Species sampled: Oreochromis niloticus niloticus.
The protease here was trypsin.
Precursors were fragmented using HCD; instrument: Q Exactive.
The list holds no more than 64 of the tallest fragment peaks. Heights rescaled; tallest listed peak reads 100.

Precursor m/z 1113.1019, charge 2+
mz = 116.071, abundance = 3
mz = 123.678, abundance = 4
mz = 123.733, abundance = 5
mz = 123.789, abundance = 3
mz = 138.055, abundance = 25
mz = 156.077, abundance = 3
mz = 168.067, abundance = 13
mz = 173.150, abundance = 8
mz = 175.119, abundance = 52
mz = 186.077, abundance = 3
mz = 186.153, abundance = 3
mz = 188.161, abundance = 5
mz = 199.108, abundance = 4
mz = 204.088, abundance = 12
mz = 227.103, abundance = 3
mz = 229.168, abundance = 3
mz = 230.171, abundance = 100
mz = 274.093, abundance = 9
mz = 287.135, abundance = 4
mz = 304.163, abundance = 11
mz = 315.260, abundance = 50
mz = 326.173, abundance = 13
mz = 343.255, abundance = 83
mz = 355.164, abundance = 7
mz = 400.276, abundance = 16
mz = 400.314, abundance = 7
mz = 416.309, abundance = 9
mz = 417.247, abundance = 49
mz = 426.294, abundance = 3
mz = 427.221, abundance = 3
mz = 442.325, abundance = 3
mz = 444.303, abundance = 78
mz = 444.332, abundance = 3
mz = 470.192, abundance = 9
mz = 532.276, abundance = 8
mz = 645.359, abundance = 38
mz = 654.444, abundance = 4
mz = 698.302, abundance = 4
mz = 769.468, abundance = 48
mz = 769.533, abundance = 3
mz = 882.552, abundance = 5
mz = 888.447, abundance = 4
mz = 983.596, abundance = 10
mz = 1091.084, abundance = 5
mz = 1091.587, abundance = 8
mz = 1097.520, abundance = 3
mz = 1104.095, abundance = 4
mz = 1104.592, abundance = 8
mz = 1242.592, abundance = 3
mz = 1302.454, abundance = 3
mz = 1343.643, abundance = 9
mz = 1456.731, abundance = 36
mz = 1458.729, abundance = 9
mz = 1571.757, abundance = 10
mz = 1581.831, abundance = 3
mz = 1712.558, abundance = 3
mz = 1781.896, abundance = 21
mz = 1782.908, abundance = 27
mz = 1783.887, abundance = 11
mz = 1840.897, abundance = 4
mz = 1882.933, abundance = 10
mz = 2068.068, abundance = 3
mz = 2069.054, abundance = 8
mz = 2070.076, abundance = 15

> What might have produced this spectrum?
(tmt)-ITPIDLTQPEQDIDIER - 99%

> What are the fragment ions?
175.12 = y1 | 199.11 = int. TP | 227.10 = int. PE | 230.17 = cleaved tag | 287.14 = y2-17 | 304.16 = y2 | 315.26 = a1 | 326.17 = int. PID | 343.26 = b1 | 355.16 = int. QPE | 416.31 = a2 | 417.25 = y3 | 426.29 = b2-18 | 427.22 = int. TPID | 444.30 = b2 | 470.19 = int. PEQD | 532.28 = y4 | 645.36 = y5 | 654.44 = b4 | 698.30 = int. PEQDID | 769.47 = b5 | 882.55 = b6 | 888.45 = y7 | 983.60 = b7 | 1097.52 = y9-17 | 1104.10 = prec-18^2 | 1104.59 = prec-17^2 | 1242.59 = y10 | 1343.64 = y11 | 1456.73 = y12 | 1571.76 = y13 | 1781.90 = y15 | 1782.91 = y15 iso1 | 1882.93 = y16

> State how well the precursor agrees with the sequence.
theoretical_mz=1113.0968; error=+4.6 ppm.

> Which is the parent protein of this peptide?
Complement component 8, gamma polypeptide (c8g, I3KAM7), residues 45 to 61.